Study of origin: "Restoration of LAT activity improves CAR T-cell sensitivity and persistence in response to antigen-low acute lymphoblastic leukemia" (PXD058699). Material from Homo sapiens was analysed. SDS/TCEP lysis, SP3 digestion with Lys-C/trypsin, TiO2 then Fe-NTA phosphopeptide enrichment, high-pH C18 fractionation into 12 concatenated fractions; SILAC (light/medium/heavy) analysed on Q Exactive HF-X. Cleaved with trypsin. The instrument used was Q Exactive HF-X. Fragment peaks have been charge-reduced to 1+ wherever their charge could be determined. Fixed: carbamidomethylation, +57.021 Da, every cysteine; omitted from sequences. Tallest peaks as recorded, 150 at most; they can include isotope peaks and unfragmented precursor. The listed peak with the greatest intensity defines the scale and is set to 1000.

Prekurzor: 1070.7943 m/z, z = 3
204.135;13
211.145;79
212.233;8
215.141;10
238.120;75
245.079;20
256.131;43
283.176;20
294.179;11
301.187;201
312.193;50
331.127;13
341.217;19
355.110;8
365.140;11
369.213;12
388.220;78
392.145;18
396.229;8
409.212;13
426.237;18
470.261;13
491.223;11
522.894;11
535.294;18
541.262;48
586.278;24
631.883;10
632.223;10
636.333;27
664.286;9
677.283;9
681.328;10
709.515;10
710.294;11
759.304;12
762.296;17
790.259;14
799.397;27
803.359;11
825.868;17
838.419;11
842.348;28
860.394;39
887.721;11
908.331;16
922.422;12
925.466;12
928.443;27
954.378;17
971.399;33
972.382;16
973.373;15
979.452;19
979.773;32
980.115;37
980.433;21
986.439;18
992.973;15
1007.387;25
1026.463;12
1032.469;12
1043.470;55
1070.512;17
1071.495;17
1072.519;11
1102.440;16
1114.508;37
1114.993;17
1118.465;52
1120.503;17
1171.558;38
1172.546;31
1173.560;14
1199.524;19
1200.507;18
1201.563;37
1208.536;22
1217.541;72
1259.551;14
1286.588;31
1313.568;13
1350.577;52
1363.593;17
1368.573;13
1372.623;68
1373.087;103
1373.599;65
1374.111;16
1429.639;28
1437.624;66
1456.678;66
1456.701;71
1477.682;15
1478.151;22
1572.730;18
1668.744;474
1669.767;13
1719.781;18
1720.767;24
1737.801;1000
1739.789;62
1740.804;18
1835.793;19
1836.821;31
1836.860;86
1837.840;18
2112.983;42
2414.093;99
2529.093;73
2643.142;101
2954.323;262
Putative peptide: ASPITNDGEDEFVPS(ph)DGLDKDEYTFSPGK
Est. probability: 99%
Elemental formula: C136H201N32O56P
Error: +0.3 ppm
Share of listed intensity explained: 58%
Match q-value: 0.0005
Species: Homo sapiens
Measured neutral mass: 3209.361 Da
What each peak is:
- y2 +GK, 204.135
- y3 +P, 301.187
- y4 +S, 388.220
- y5 +F, 535.294
- y6 +T, 636.333
- y7 +Y, 799.397
- y8 +E, 928.443
- y9 +D, 1043.470
- y10 +K, 1171.558
- y10++, 586.278
- y11 +D, 1286.588
- y13 +GL, 1456.701
- y16 +PS(ph)D, 1835.793
- y26++, 1478.151
- b3 +ASP, 256.131
- b4 +I, 369.213
- b5 +T, 470.261
- y3-H2O, 283.176
- y9-NH3, 1026.463
- y16-H3PO4, 1737.801
- y17-H3PO4, 1836.860
- y18-H2O++, 1032.469
- y19-H3PO4, 2112.983
- y20-H3PO4++, 1114.508
- y22-H3PO4, 2414.093
- y23-H3PO4, 2529.093
- y24-H3PO4, 2643.142
- y25-H3PO4++, 1372.623
- y27-H3PO4, 2954.323
- y27-H3PO4++, 1477.682
- b3-H2O, 238.120
- b7-H2O, 681.328
- a4, 341.217
- internal-PI, 211.145
- internal-IT, 215.141
- internal-ED, 245.079
- internal-PIT-H2O, 294.179
- internal-PIT, 312.193
- internal-TND, 331.127
- internal-DEF, 392.145
- internal-PITN, 426.237
- internal-PITND, 541.262